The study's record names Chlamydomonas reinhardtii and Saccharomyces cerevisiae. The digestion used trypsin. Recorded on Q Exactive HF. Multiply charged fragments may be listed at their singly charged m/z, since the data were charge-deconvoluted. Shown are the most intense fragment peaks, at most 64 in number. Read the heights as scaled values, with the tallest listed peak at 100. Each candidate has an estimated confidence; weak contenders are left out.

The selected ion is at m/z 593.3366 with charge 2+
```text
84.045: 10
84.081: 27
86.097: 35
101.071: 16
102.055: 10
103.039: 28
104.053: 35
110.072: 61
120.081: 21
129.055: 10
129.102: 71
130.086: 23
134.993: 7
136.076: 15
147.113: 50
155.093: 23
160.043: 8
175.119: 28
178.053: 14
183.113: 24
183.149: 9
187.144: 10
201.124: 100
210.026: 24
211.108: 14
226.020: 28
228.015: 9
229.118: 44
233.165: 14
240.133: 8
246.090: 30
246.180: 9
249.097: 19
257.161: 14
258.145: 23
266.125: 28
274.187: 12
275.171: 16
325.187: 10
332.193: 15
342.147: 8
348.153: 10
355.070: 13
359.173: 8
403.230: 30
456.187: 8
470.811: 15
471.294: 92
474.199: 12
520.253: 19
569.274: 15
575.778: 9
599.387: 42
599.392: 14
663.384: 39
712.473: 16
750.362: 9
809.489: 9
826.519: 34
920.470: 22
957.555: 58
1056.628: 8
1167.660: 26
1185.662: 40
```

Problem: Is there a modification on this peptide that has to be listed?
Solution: Nope.

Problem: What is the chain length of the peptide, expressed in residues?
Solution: 10 amino acid residues.

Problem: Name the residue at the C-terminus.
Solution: K (lysine).

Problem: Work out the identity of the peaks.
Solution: {"147.113": "y1", "275.171": "y2", "471.294": "y4", "599.387": "y5", "712.473": "y6", "826.519": "y7", "957.555": "y8", "1056.628": "y9", "229.118": "b2", "474.199": "b4", "129.102": "y1-H2O", "130.086": "y1-NH3", "257.161": "y2-H2O", "258.145": "y2-NH3", "809.489": "y7-NH3", "211.108": "b2-H2O", "342.147": "b3-H2O", "456.187": "b4-H2O", "569.274": "b5-H2O", "102.055": "a1", "201.124": "a2", "1185.662": "prec", "246.090": "internal-MN", "325.187": "internal-PVQ", "359.173": "internal-MNI", "84.045": "imm. E-H2O", "84.081": "imm. K-NH3", "86.097": "imm. L/I", "101.071": "imm. Q", "104.053": "imm. M"}

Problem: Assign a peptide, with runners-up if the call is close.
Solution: EVMNIKPVQK, 99%

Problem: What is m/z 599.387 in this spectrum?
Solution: Identity of m/z 599.387: y5 - the last 5 residues (KPVQK), charge 1+.

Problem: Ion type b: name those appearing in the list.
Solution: b2 and b4.

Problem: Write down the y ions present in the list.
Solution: y1, y2, y4, y5, y6, y7, y8 and y9.

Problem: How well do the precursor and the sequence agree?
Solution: From the calculated m/z, 593.3366, an error of -0.1 ppm follows.